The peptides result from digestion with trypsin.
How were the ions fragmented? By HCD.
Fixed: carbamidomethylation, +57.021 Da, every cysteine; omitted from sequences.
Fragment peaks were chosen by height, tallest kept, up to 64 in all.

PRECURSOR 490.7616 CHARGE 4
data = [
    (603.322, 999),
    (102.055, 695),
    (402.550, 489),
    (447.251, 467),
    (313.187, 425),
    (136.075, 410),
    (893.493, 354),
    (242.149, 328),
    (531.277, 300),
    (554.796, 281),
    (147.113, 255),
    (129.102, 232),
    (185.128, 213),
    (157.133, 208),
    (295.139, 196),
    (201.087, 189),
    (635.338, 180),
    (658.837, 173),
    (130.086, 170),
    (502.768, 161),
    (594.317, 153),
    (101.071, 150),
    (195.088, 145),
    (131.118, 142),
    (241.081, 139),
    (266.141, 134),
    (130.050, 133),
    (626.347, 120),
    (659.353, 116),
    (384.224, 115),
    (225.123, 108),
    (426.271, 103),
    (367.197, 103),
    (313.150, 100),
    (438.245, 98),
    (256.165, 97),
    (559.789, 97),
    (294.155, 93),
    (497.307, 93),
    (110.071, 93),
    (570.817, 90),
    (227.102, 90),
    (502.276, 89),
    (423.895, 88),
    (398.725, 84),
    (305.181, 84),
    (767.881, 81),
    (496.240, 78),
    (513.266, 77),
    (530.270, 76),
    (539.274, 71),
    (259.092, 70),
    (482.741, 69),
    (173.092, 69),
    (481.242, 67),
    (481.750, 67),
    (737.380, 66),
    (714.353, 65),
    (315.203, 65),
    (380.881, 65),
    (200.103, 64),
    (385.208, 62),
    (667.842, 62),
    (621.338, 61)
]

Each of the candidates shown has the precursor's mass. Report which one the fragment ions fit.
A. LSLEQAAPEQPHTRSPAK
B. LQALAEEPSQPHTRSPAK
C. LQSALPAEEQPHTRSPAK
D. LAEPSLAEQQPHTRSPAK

LQALAEEPSQPHTRSPAK (B). Matching the b and y ions to the spectrum gives 5 for A, 15 for B, 6 for C and 6 for D.

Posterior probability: 0.99
Matched peaks:
147.11	y1
315.20	y3
398.73	y7²⁺
893.49	y8
447.25	y8²⁺
554.80	y10²⁺
603.32	y11²⁺
402.55	y11³⁺
667.84	y12²⁺
767.88	y14²⁺
242.15	b2
313.19	b3
426.27	b4
497.31	b5
626.35	b6
129.10	y1-H2O
130.09	y1-NH3
384.22	y4-H2O
385.21	y4-NH3
438.25	y8-H2O²⁺
502.28	y9-H2O²⁺
502.77	y9-NH3²⁺
594.32	y11-H2O²⁺
658.84	y12-H2O²⁺
225.12	b2-NH3
737.38	b7-H2O
157.13	int. AL-CO
173.09	int. AE-CO
185.13	int. AL
200.10	int. QA
201.09	int. AE
227.10	int. EP
241.08	int. EE-H2O
256.17	int. ALA
259.09	int. EE
295.14	int. PSQ-H2O
313.15	int. PSQ
101.07	imm(Q)
102.06	imm(E)
110.07	imm(H)